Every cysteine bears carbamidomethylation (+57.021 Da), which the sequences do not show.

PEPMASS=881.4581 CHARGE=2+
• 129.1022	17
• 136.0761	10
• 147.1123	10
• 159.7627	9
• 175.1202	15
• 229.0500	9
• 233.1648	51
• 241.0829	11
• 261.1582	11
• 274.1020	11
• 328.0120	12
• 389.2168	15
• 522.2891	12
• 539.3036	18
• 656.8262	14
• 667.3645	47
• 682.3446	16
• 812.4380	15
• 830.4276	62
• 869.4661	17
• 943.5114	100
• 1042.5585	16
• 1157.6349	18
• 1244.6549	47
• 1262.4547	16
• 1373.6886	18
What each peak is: Y immonium (136.0761); y1 (175.1202); a2 (233.1648); b2 (261.1582); b3 (389.2168); y4 (539.3036); y5 (667.3645); y6 (830.4276); y7 (943.5114); y8 (1042.5585); y10 (1244.6549); y11 (1373.6886)
Proposed sequence: FLQESN(deam)VLYQHNLR
Estimated probability: 80%
Also possible: FLQESNVLYQHNLR at M+1, probability 10%
Taxon: Homo sapiens

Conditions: The sample was taken from Homo sapiens. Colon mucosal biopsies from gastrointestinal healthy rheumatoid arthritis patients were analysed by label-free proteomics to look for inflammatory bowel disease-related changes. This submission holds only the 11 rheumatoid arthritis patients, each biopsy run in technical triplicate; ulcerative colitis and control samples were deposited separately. Experimental condition: material: colon mucosa biopsy; clinical group: rheumatoid arthritis, gastrointestinal healthy; method: label-free LC-MS/MS, Q Exactive Plus, positive DDA. Proteolysis: trypsin. Fragmentation used: HCD.